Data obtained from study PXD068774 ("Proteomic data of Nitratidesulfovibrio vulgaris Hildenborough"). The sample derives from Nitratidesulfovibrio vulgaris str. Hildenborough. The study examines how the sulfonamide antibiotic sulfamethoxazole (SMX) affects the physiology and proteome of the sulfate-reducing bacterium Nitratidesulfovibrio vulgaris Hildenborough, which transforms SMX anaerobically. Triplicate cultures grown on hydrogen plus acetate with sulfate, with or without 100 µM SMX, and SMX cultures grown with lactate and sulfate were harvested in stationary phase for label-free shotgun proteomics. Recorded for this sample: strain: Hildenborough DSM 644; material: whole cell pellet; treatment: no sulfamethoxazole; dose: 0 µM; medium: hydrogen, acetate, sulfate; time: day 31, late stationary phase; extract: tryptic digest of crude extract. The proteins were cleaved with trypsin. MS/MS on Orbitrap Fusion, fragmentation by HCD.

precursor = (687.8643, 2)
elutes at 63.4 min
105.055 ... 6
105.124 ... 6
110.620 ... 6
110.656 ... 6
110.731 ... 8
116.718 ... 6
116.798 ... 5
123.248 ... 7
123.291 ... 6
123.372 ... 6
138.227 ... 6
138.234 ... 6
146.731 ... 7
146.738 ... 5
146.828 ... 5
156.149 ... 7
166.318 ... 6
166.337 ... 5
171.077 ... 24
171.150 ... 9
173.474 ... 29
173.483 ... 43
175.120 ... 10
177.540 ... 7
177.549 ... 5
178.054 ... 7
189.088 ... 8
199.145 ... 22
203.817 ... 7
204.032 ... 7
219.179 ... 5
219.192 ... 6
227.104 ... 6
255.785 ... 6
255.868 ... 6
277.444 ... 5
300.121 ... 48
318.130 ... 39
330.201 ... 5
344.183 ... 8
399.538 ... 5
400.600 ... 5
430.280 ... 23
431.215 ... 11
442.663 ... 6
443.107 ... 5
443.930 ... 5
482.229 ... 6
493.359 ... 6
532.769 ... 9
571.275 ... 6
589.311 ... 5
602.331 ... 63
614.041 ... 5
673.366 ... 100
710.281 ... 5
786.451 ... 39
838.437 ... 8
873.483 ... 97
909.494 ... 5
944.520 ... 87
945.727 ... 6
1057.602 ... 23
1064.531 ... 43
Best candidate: STELASIAGDALAR
Probability correct: 0.99
Competing matches: nothing close
Formula: C57H99N17O22
Share of listed intensity explained: 59%
Bonds covered: 9 of 13
Protein match: Methyl-accepting chemotaxis protein (DVU_0608, Q72EH0)
Position in protein: 590-603
Organism: Nitratidesulfovibrio vulgaris
Neutral mass: 1373.714 Da
Residues whose order the peaks leave open: S1-T2, G9-D10, A11-A13
Peak annotations: {"b2-H2O": 171.08, "y1": 175.12, "b2": 189.09, "b3-H2O": 300.12, "b3": 318.13, "internal TEL": 344.18, "y4": 430.28, "b4": 431.22, "b6-H2O": 571.28, "y6": 602.33, "y7": 673.37, "y8": 786.45, "y9": 873.48, "y10": 944.52, "y11": 1057.60}